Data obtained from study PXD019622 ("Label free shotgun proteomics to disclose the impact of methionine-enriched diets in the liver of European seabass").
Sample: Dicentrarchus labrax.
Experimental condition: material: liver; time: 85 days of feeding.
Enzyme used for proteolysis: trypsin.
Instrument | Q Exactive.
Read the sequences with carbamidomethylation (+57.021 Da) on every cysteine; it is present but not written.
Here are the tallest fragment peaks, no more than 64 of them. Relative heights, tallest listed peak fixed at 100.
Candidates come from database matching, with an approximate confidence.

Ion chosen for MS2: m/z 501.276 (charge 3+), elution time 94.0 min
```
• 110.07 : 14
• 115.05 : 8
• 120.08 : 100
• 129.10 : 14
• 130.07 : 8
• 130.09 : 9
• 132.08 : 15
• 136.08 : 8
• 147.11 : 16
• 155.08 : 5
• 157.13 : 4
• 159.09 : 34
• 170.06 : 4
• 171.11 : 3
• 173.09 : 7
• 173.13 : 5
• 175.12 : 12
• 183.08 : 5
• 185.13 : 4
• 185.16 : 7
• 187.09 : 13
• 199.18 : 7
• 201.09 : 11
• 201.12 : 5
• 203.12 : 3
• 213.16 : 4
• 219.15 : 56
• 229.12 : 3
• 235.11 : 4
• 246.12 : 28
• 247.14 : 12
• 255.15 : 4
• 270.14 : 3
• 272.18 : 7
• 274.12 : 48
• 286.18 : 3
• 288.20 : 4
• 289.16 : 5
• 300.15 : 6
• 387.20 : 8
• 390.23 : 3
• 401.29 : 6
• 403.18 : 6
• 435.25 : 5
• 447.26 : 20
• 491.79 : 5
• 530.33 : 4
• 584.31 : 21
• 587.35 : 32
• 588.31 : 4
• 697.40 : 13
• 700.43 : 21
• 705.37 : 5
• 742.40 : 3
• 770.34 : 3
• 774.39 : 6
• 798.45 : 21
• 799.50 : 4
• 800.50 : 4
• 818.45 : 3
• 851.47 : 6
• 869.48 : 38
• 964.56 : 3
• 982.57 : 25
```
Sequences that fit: {"VFSWLATLHGGSVK": "99%"}
Theoretical neutral mass: 1500.8089 Da
Cleavages seen: 9 of 13
Fragment assignments:
```
• 110.07 : 14 "imm H"
• 115.05 : 8 "int(GG)"
• 120.08 : 100 "imm F"
• 129.10 : 14 "y1-H2O"
• 130.07 : 8 "unassigned"
• 130.09 : 9 "y1-NH3"
• 132.08 : 15 "unassigned"
• 136.08 : 8 "unassigned"
• 147.11 : 16 "y1"
• 155.08 : 5 "int(AT-H2O)"
• 157.13 : 4 "int(LA-CO)"
• 159.09 : 34 "imm W"
• 170.06 : 4 "unassigned"
• 171.11 : 3 "unassigned"
• 173.09 : 7 "int(AT)"
• 173.13 : 5 "unassigned"
• 175.12 : 12 "unassigned"
• 183.08 : 5 "unassigned"
• 185.13 : 4 "int(LA)"
• 185.16 : 7 "unassigned"
• 187.09 : 13 "unassigned"
• 199.18 : 7 "unassigned"
• 201.09 : 11 "unassigned"
• 201.12 : 5 "unassigned"
• 203.12 : 3 "unassigned"
• 213.16 : 4 "unassigned"
• 219.15 : 56 "a2"
• 229.12 : 3 "unassigned"
• 235.11 : 4 "int(FS)"
• 246.12 : 28 "int(SW-CO)"
• 247.14 : 12 "b2"
• 255.15 : 4 "unassigned"
• 270.14 : 3 "unassigned"
• 272.18 : 7 "unassigned"
• 274.12 : 48 "int(SW)"
• 286.18 : 3 "int(LAT)"
• 288.20 : 4 "unassigned"
• 289.16 : 5 "unassigned"
• 300.15 : 6 "unassigned"
• 387.20 : 8 "int(SWL)"
• 390.23 : 3 "y4"
• 401.29 : 6 "unassigned"
• 403.18 : 6 "unassigned"
• 435.25 : 5 "y9²⁺"
• 447.26 : 20 "y5"
• 491.79 : 5 "y10²⁺"
• 530.33 : 4 "unassigned"
• 584.31 : 21 "y6"
• 587.35 : 32 "unassigned"
• 588.31 : 4 "unassigned"
• 697.40 : 13 "y7"
• 700.43 : 21 "unassigned"
• 705.37 : 5 "unassigned"
• 742.40 : 3 "unassigned"
• 770.34 : 3 "unassigned"
• 774.39 : 6 "unassigned"
• 798.45 : 21 "y8"
• 799.50 : 4 "unassigned"
• 800.50 : 4 "unassigned"
• 818.45 : 3 "unassigned"
• 851.47 : 6 "y9-H2O"
• 869.48 : 38 "y9"
• 964.56 : 3 "y10-H2O"
• 982.57 : 25 "y10"
```
Probably co-isolated: EAVLGELLR, 2+, precursor 500.30. Ions: 175.12 [y1]; 201.09 [b2]; 288.20 [y2]; 300.15 [b3]; 401.29 [y3]; 530.33 [y4]; 587.35 [y5]; 700.43 [y6]; 799.50 [y7]